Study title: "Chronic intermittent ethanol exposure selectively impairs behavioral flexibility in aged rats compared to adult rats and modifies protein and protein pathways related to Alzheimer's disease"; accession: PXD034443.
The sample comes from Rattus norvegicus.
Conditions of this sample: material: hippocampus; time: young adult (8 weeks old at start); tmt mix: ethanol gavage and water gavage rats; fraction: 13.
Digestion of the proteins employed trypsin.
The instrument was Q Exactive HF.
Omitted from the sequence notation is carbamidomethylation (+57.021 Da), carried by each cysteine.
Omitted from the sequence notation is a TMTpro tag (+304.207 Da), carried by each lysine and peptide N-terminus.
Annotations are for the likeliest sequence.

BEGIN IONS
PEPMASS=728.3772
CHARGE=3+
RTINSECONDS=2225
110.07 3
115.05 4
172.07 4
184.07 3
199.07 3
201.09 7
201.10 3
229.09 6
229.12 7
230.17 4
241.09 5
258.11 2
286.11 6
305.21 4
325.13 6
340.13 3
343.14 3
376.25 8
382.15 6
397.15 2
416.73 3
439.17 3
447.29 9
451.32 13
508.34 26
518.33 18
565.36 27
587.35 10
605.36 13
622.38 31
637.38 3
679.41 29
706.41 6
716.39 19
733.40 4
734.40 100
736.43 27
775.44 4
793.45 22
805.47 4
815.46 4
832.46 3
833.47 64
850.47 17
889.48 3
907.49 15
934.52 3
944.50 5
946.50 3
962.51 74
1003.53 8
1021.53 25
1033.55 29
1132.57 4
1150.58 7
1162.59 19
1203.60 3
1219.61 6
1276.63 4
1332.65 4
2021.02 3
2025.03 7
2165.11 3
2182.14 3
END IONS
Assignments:
mz,ion
451.32,y1
508.34,y2
565.36,y3
622.38,y4
679.41,y5
736.43,y6
793.45,y7
850.47,y8
907.49,y9
1021.53,y11
1150.58,y12
376.25,b1
447.29,b2
518.33,b3
605.36,b4
734.40,b5
833.47,b6
962.51,b7
1033.55,b8
1162.59,b9
1219.61,b10
1276.63,b11
1132.57,y12-H2O
1203.60,y13-H2O
1332.65,y14-H2O
587.35,b4-H2O
716.39,b5-H2O
815.46,b6-H2O
944.50,b7-H2O
706.41,a5
805.47,a6
934.52,a7
115.05,internal GG
172.07,internal GGG
201.09,internal EA
229.09,internal GGGG
229.12,internal EV
258.11,internal AEG
305.21,whole tag
Plausible peptides:
#1 AAASEVEAEGGGGGGGGGGK	firm
Formula: C77[13C]14H149N23[15N]4O34
Calculated monoisotopic mass: 2182.1111 Da
Mass error: -0.6 ppm
Intensity explained: 87%
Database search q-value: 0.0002
From protein: vitamin-K-epoxide reductase (warfarin-sensitive) (Vkorc1l1, A0ABK0LTA0)
Precursor neutral mass: 2182.110 Da
Order not shown by the fragments: none